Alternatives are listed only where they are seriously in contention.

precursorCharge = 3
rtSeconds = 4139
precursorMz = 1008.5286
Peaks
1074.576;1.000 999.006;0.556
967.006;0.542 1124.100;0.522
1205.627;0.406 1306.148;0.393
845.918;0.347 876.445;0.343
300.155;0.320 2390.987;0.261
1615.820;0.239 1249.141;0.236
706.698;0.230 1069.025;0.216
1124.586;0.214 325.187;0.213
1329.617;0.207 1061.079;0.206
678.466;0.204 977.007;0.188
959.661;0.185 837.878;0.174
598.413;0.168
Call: VAELNSYVPVTVHEGTNIAENLEQLKR
Match confidence: uncertain
Precursor neutral mass: 3022.564 Da
Peak assignments:
1074.576	y19(2+)
1124.100	y20(2+)
1205.627	y21(2+)
1249.141	y22(2+)
300.155	b3
876.445	b8

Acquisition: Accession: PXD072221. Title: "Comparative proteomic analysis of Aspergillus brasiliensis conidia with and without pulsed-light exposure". Species of origin: Aspergillus brasiliensis CBS 101740. For digestion, trypsin was used. Measured on Q Exactive HF.